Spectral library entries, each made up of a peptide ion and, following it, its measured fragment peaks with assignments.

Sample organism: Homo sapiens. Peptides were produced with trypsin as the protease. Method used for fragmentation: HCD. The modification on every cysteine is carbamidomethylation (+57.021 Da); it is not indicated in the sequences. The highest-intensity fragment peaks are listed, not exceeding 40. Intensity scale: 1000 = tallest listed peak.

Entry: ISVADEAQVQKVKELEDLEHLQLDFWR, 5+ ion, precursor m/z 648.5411
129.102:195
143.118:157
159.113:1000
171.112:118
173.128:366 = a2
175.119:123 = y1
187.071:206
187.107:375
201.123:331 = b2
240.134:118
245.076:200
316.113:268 = int. ADE
387.150:142 = int. ADEA
508.265:302 = y3
557.793:224 = y8++
623.291:187 = y4
736.374:309 = y5
770.402:124
809.436:140
846.111:122
864.435:441 = y6
875.466:162 = y21+++
876.147:203
912.811:130
918.813:177
921.971:172
956.821:109 = y23+++
957.173:311
957.487:223
957.845:112
977.537:344
978.522:177
980.499:289 = y24+++
980.853:428
986.002:165 = y15++
986.521:167
1035.536:130 = y16++
1099.608:122
1114.604:174
1213.678:119
Reliability: almost certain